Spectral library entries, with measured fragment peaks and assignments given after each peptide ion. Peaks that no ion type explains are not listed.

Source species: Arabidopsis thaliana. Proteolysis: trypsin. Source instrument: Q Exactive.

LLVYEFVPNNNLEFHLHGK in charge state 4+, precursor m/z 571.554
- m=184.108 h=47 (int. PN-CO)
- m=195.089 h=122 (int. HG)
- m=199.180 h=577 (a2)
- m=204.134 h=449 (y2)
- m=212.103 h=535 (int. PN)
- m=227.175 h=654 (b2)
- m=229.093 h=196 (int. NN)
- m=235.144 h=431 (int. VY-CO)
- m=251.150 h=197 (int. HL)
- m=263.139 h=299 (int. VY)
- m=265.117 h=247 (int. YE-CO)
- m=277.118 h=181 (int. EF)
- m=293.113 h=965 (int. YE)
- m=323.181 h=91 (y3-H2O)
- m=326.144 h=251 (int. PNN)
- m=326.244 h=268 (b3)
- m=341.192 h=999 (y3)
- m=392.181 h=314 (int. VYE)
- m=414.177 h=86 (int. EFH)
- m=440.185 h=842 (int. YEF)
- m=454.277 h=428 (y4)
- m=505.266 h=228 (int. LVYE)
- m=539.253 h=108 (int. VYEF)
- m=591.340 h=445 (y5)
- m=653.327 h=157 (y16+++)
- m=661.830 h=85 (y11++)
- m=701.848 h=183 (y12-NH3++)
- m=710.362 h=450 (y12++)
- m=738.410 h=534 (y6)
- m=849.427 h=93 (y7-H2O)
- m=867.447 h=566 (y7)
- m=980.533 h=297 (y8)
- m=1094.581 h=104 (y9)
- m=1208.631 h=95 (y10)
- m=1209.639 h=104 (y10 isotope)
How sure: very high, 99%

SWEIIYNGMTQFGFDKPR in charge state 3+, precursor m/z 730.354
- m=159.092 h=202 (imm. W)
- m=175.119 h=248 (y1)
- m=199.180 h=117 (int. II-CO)
- m=215.139 h=303 (int. EI-CO)
- m=227.175 h=73 (int. II)
- m=243.133 h=211 (int. EI)
- m=244.130 h=33 (int. DK)
- m=246.124 h=999 (a2)
- m=272.171 h=298 (y2)
- m=274.119 h=994 (b2)
- m=278.114 h=31 (int. YN)
- m=335.135 h=132 (int. YNG)
- m=400.267 h=561 (y3)
- m=403.161 h=469 (b3)
- m=719.384 h=492 (y6)
- m=866.450 h=523 (y7)
- m=977.490 h=32 (y8-NH3)
- m=994.517 h=205 (y8)
- m=1095.561 h=479 (y9)
- m=1283.624 h=266 (y11)
- m=1397.670 h=275 (y12)
- m=1560.716 h=130 (y13)
How sure: very high, 98%

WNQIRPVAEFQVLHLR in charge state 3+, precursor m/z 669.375
- m=159.092 h=999 (imm. W)
- m=175.119 h=592 (y1)
- m=197.129 h=117 (int. PV)
- m=251.150 h=154 (int. LH)
- m=276.133 h=77 (int. FQ)
- m=284.101 h=306 (b2-NH3)
- m=288.202 h=155 (y2)
- m=301.130 h=33 (b2)
- m=408.232 h=130 (y3-NH3)
- m=425.262 h=414 (y3)
- m=538.345 h=757 (y4)
- m=637.412 h=727 (y5)
- m=748.450 h=129 (y6-NH3)
- m=765.480 h=447 (y6)
- m=789.475 h=77 (y13++)
- m=791.440 h=135 (b13++)
- m=853.497 h=321 (y14++)
- m=853.997 h=397 (y14++ isotope)
- m=894.502 h=35 (b7)
- m=902.006 h=151 (y15-NH3++)
- m=910.519 h=537 (y15++)
- m=911.023 h=802 (y15++ isotope)
- m=912.549 h=302 (y7)
- m=965.540 h=33 (b8)
- m=1041.583 h=75 (y8)
- m=1066.587 h=79 (a9)
- m=1077.540 h=183 (b9-NH3)
- m=1094.570 h=365 (b9)
- m=1308.729 h=224 (y11)
How sure: very high, 99%

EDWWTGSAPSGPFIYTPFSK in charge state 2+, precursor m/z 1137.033
- m=159.092 h=999 (imm. W)
- m=217.134 h=105 (int. PF-CO)
- m=234.145 h=163 (y2)
- m=245.076 h=94 (b2)
- m=245.128 h=146 (int. PF)
- m=288.135 h=24 (int. WT)
- m=302.147 h=31 (int. GPF)
- m=332.160 h=23 (int. PFS)
- m=381.211 h=90 (y3)
- m=413.146 h=83 (b3-H2O)
- m=431.155 h=220 (b3)
- m=478.266 h=580 (y4)
- m=486.236 h=165 (int. PSGPF)
- m=561.300 h=49 (y5-H2O)
- m=579.314 h=246 (y5)
- m=742.377 h=227 (y6)
- m=855.453 h=23 (y7)
- m=1099.582 h=96 (y9)
- m=1156.606 h=70 (y10)
- m=1340.687 h=600 (y12)
- m=1555.772 h=115 (y15)
How sure: very high, 99%